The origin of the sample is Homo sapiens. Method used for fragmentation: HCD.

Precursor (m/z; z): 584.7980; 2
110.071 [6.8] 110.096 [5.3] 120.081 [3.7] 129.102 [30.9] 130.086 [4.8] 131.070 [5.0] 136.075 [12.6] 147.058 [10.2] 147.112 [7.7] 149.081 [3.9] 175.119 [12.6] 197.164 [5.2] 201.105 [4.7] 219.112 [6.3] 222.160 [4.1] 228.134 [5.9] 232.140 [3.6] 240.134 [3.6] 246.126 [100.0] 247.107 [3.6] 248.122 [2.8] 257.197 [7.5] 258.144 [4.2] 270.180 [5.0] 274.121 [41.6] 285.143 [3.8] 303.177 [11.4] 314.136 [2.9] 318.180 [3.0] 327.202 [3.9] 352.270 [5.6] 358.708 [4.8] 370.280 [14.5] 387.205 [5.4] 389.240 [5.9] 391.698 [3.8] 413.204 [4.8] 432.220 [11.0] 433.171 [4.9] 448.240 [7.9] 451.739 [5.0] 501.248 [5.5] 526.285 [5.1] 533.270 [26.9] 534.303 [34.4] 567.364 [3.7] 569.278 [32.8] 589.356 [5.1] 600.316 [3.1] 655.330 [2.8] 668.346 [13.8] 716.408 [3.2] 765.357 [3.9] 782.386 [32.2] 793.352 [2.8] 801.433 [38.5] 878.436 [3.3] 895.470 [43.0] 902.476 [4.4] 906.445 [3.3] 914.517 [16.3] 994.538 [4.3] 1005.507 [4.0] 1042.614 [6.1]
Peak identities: 110.071 = Imm-H, 147.058 = a(1), 175.119 = y(1), 228.134 = internal-IN, 232.140 = y(2), 246.126 = a(2), 274.121 = b(2), 285.143 = y(5)(2+), 303.177 = y(3), 327.202 = internal-VIN, 387.205 = b(3), 391.698 = y(7)(2+), 432.220 = y(4), 448.240 = y(8)(2+), 501.248 = b(4), 569.278 = y(5), 600.316 = b(5), 668.346 = y(6), 765.357 = y(7)-NH3, 782.386 = y(7), 895.470 = y(8), 994.538 = y(9)
Sequence: [Carbamyl]-MVINVHEAGR 0.99
Molecular formula: C48H81N17O15S
Precursor error: -0.4 ppm
Share of listed intensity explained: 52%
Backbone bonds with an ion: 9 of 9
Source protein: Hepatocyte growth factor receptor (MET, P08581)
Protein positions: 775-784
Species: Homo sapiens